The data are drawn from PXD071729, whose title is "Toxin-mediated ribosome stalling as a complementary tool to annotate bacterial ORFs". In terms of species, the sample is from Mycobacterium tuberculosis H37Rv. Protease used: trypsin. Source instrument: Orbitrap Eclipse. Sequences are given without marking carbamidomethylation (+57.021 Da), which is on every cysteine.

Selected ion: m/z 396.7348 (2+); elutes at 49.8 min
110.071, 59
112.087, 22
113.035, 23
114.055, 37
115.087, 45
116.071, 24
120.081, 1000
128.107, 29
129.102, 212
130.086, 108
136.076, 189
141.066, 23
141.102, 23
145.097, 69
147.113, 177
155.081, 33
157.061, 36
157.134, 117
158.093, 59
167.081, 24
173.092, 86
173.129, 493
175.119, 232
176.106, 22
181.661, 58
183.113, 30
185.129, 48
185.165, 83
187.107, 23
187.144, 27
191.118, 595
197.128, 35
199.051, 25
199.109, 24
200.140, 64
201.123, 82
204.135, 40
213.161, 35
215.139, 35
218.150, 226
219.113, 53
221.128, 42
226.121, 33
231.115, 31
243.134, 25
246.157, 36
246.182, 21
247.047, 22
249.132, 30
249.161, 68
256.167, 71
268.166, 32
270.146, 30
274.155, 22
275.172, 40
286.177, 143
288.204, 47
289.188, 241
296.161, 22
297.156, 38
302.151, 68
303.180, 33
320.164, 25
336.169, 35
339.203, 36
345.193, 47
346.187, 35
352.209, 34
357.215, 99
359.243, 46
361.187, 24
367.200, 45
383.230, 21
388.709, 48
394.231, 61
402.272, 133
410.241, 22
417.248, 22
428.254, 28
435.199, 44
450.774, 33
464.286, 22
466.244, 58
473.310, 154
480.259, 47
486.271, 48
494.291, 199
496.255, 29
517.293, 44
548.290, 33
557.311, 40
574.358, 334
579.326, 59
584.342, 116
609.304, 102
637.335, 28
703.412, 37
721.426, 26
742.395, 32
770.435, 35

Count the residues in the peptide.
Its length is 8 residues.

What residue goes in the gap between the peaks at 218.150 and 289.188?
The interval measures 71.038 and matches alanine (A), residue mass 71.037.

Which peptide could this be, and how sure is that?
* AFTALAAK | 99%

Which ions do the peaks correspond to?
imm. F 120.081
y1-H2O 129.102
y1-NH3 130.086
internal TA-CO 145.097
y1 147.113
internal TA-H2O 155.081
internal AL-CO 157.134
internal TA 173.092
internal AL 185.129
a2 191.118
y2-H2O 200.140
y2-NH3 201.123
y2 218.150
b2 219.113
internal ALA 256.167
internal TAL-H2O 268.166
internal TAL 286.177
y3 289.188
b3-H2O 302.151
b3 320.164
y7-H2O++ 352.209
internal TALA 357.215
y4 402.272
y5 473.310
b5-H2O 486.271
b6-H2O 557.311
y6 574.358
y7-H2O 703.412
y7 721.426